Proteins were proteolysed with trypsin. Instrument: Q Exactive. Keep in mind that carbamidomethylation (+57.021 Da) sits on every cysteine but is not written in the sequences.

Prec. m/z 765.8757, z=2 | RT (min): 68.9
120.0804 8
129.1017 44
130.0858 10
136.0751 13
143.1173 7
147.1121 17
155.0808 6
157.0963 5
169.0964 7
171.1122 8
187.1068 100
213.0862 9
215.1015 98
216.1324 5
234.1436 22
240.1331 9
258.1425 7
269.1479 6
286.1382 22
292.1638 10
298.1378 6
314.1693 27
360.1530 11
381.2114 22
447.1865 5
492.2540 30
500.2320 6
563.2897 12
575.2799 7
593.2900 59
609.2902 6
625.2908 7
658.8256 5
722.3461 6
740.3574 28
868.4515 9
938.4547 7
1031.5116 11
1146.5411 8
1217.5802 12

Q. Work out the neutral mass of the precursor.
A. Applying (m/z − 1.00728) × 2 yields 1529.737 Da.

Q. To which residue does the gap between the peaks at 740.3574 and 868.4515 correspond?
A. Delta = 128.0941; match: lysine (K) (residue mass 128.0950).

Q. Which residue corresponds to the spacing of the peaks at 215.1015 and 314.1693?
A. Measured gap 99.0678 versus residue mass 99.0684: a match to valine (V).

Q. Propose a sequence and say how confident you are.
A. DVVADYKFPDFSK 99%

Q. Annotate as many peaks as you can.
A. F immonium 120.08, y1-H2O 129.10, y1-NH3 130.09, Y immonium 136.08, int VA-CO 143.12, y1 147.11, int VA 171.11, a2 187.11, int PD 213.09, b2 215.10, y2-H2O 216.13, y2 234.14, int VAD 286.14, int YK 292.16, b3 314.17, int FPD 360.15, y3 381.21, int PDFS 447.19, b5 500.23, y5-H2O 575.28, y5 593.29, y10 2+ 609.29, y11 2+ 658.83, y6-H2O 722.35, y6 740.36, y7 868.45, b8 938.45, y8 1031.51, y9 1146.54, y10 1217.58

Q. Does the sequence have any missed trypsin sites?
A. The number of missed sites is 1: after K7.

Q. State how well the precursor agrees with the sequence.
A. By calculation the m/z is 765.8774, which means an error of -2.2 ppm.